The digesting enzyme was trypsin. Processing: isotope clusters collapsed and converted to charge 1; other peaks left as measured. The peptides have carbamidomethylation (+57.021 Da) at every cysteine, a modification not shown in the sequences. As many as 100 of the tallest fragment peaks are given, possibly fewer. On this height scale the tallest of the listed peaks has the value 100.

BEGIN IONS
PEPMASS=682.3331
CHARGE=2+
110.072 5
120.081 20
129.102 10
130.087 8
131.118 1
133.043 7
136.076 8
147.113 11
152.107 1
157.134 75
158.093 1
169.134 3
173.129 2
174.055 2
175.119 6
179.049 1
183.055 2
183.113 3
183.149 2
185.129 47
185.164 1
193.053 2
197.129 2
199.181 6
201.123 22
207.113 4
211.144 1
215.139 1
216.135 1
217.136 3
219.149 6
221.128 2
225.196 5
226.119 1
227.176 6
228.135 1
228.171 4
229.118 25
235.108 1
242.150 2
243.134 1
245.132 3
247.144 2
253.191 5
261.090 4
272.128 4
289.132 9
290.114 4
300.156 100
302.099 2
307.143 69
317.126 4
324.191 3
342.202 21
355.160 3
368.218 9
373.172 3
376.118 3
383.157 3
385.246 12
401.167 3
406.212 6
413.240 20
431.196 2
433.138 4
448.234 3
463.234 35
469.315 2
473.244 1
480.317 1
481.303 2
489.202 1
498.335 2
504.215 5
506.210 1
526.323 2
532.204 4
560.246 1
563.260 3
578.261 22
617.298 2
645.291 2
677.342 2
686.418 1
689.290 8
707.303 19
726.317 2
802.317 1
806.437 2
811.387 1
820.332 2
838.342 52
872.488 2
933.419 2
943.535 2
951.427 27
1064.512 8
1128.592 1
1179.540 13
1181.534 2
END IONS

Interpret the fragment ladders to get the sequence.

In neutral form, the 2+ precursor at m/z 682.3331 has a mass of 1362.652 Da.

y ladder, read from the C-terminal end, beginning with water plus a proton (19.018):
y1 147.113: +128.095 = K
y2 307.143: +160.030 = C(+57.02)
y3 406.212: +99.069 = V
y4 463.234: +57.022 = G
y5 578.261: +115.027 = D
y6 707.303: +129.042 = E
y7 838.342: +131.039 = M
y8 951.427: +113.085 = L/I
y9 1064.512: +113.085 = L/I
y10 1179.540: +115.028 = D
Going from the last y ion to the whole peptide (MH+): 184.12 = a gap that could be A + L/I

The b ions, taken from the N-terminus, build up from a proton (1.007):
b2 185.129: +184.122 = a gap that could be A + L/I
b3 300.156: +115.027 = D
b4 413.240: +113.084 = L/I
b5 526.323: +113.083 = L/I

From these steps alone: <184.122>DLLMEDGVCK. L is written for L/I.

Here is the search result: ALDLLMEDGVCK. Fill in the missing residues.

AL accounts for the 184.122 gap (calc. 184.121).
Calculated mass 1362.652 Da; observed 1362.652 Da.

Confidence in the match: 99%
Fragment ions:
300.156  b3
157.134  a2
307.143  y2
838.342  y7
185.129  b2
463.234  y4
951.427  y8
229.118  int LD
201.123  int LD-CO
578.261  y5
342.202  int LDL
413.240  b4
707.303  y6
1179.540  y10
385.246  a4
147.113  y1
129.102  y1-H2O
289.132  y2-H2O
130.087  y1-NH3
1064.512  y9
689.290  y6-H2O
133.043  immonium C(cam)
227.176  int LL
406.212  y3
199.181  int LL-CO
290.114  y2-NH3
433.138  int MEDG
261.090  int ME
317.126  int GVC
217.136  int LM-CO
401.167  int EDGV
376.118  int MED
245.132  int LM
302.099  int EDG
820.332  y7-H2O
526.323  b5
933.419  y8-H2O
560.246  y5-H2O
473.244  int DLLM
489.202  int LMED